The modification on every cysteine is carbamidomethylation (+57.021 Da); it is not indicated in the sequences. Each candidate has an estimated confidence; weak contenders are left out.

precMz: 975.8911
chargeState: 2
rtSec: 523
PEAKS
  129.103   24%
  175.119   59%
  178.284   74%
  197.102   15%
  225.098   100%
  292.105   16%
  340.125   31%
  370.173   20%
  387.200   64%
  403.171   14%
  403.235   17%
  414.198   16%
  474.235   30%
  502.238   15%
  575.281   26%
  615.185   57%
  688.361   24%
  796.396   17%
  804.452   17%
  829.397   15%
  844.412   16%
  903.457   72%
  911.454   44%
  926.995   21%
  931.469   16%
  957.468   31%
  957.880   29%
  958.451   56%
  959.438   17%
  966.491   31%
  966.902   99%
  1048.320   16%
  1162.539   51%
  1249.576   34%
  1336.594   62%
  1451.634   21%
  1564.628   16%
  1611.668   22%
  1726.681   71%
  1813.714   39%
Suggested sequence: HSDCDSSGSDNTLTSPDR
Estimated confidence: secure
Modified residues: only the fixed ones
Calculated mass: 1949.7657 Da
Intensity explained: 65%
Bonds covered: 13 of 17
Protein match: Serine/threonine-protein kinase VRK3 (Vrk3, Q8K3G5)
Organism: Mus musculus
Precursor neutral mass: 1949.768 Da
Annotated peaks: {"y1": 175.119, "a2": 197.102, "b2": 225.098, "b3": 340.125, "y3-NH3": 370.173, "y3": 387.200, "y4": 474.235, "y5": 575.281, "b5": 615.185, "y6": 688.361, "y8": 903.457, "precursor-H2O^2+": 966.902, "b10": 1048.320, "y11": 1162.539, "y12": 1249.576, "y13": 1336.594, "y14": 1451.634, "y15": 1611.668, "y16": 1726.681, "y17": 1813.714}

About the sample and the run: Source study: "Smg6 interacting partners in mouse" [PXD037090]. Source organism: Mus musculus. The digestion used trypsin. The peptide ions were fragmented by HCD; the mass spectrometer was LTQ Orbitrap Elite.